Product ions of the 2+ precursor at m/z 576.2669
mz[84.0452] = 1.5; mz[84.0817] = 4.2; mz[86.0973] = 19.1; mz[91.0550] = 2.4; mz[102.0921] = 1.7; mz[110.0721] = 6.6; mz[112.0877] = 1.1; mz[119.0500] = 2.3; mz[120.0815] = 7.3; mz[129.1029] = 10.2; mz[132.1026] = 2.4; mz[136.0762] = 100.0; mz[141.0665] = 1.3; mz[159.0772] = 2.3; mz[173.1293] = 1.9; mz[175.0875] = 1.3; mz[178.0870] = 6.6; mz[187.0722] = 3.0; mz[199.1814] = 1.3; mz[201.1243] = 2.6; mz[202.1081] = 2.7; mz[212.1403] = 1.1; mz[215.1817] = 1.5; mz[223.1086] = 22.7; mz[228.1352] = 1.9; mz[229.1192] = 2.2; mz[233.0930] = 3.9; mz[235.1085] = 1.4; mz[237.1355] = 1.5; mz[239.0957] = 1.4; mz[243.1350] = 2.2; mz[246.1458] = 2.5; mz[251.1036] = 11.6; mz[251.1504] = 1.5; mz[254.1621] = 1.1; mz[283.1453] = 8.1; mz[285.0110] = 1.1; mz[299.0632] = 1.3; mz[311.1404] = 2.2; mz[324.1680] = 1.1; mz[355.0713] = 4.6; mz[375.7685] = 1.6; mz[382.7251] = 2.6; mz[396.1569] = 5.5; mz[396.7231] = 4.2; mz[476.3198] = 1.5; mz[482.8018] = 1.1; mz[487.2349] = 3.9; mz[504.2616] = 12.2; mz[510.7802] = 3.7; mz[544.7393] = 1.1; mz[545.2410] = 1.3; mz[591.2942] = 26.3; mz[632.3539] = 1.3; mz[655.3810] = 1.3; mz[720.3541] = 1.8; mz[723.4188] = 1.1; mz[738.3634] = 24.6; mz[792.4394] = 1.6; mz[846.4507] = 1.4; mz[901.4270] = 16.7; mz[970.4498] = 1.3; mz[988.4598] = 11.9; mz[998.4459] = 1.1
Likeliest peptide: YSYFSPRTM
Certainty: 0.99
Elemental formula: C53H74N12O15S; Mass error: +6.5 ppm; Cleavages seen: 6 of 8; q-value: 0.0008; Protein match: Condensin complex subunit 2 (NCAPH, Q15003); Residues: 428-436; Organism: Homo sapiens
What each peak is:
112.0877,Imm-R-17
120.0815,Imm-F
136.0762,Imm-Y
223.1086,a2
233.0930,b2-18
235.1085,internal FS
251.1036,b2
254.1621,internal PR
283.1453,internal YF-28
311.1404,internal YF
396.1569,b3-18
487.2349,y4-17
504.2616,y4
591.2942,y5
720.3541,y6-18
738.3634,y6
901.4270,b7
970.4498,y8-18
988.4598,y8

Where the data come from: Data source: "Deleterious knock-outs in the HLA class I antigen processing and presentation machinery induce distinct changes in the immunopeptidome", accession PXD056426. Organism of origin: Homo sapiens. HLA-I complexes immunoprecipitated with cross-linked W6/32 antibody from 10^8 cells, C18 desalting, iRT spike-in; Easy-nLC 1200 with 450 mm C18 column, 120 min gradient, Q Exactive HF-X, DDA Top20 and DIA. Sample conditions: strain: HAP1; material: cultured cells; extract: HLA class I immunopeptides (W6/32 immunoprecipitation). The samples were not digested with a protease. Spectra were acquired by HCD fragmentation.